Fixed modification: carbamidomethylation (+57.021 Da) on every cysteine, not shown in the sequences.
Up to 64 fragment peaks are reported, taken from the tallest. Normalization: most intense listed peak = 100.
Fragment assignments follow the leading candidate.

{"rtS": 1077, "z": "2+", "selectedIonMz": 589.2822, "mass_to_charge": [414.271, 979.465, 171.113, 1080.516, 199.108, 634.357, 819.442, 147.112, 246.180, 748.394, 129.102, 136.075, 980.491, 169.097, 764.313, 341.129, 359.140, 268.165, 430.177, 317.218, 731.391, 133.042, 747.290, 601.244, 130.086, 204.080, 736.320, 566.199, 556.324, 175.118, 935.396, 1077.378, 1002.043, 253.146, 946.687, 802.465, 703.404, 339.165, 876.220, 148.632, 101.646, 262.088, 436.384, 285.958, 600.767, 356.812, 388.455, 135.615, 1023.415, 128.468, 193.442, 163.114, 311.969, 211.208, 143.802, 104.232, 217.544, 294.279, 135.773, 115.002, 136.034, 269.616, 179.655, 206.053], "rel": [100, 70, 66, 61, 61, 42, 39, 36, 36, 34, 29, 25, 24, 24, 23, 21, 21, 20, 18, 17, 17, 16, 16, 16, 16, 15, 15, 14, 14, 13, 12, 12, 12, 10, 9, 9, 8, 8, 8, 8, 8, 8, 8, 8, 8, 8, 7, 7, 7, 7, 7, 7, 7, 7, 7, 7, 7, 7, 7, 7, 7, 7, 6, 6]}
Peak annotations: 147.112 y(1) +K | 246.180 y(2) +V | 317.218 y(3) +A | 414.271 y(4) +P | 634.357 y(6) +GY | 748.394 y(7) +N | 819.442 y(8) +A | 979.465 y(9) +C | 1080.516 y(10) +T | 199.108 b(2) +PT | 359.140 b(3) +C | 430.177 b(4) +A | 601.244 b(6) +NG | 764.313 b(7) +Y | 129.102 y(1)-H2O | 130.086 y(1)-NH3 | 341.129 b(3)-H2O | 747.290 b(7)-NH3 | 171.113 a(2) | 169.097 internal-PA | 262.088 internal-TC | 268.165 internal-PAV | 133.042 immonium C(cam) | 136.075 immonium Y
Hits:
#1 PTCANGYPAVK - 90%
Modifications: only the fixed ones; Calculated mass: 1176.5597 Da; Bond coverage: 10 of 10; Source protein: Mucin-5AC (MUC5AC, P98088); Position in protein: 4894-4904; Organism: Homo sapiens

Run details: Sample species: Homo sapiens. The protease used was trypsin. Fragmentation | HCD.